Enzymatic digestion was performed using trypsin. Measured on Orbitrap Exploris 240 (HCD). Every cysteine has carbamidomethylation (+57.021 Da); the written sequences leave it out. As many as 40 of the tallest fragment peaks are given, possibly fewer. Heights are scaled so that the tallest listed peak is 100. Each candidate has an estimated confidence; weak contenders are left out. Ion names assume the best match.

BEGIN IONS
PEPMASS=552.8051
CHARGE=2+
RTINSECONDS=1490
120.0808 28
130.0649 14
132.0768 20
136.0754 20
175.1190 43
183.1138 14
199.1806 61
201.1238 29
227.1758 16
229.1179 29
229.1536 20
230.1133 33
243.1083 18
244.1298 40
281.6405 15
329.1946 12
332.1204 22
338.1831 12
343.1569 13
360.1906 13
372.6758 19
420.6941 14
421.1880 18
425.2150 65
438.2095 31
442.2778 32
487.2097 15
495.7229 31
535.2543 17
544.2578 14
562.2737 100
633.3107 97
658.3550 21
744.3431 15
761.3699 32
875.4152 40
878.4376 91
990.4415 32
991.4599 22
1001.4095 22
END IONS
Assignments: 175.1190 [y1], 329.1946 [y3], 442.2778 [y4], 658.3550 [y6], 878.4376 [y8], 227.1758 [b2], 199.1806 [a2], 136.0754 [Y immonium]
Rank 1: IIGYTDLPGR
Estimated confidence: firm
Modifications: none
Molecular formula: C50H81N13O15
Precursor error: -1.7 ppm
Explained intensity: 25%
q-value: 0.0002
Measured neutral mass: 1103.596 Da
Probably mixed in: LDNQAHSYR (2+), giving 229.1179 [b2], 338.1831 [y2], 425.2150 [y3], 562.2737 [y4], 633.3107 [y5], 761.3699 [y6], 875.4152 [y7], 990.4415 [y8]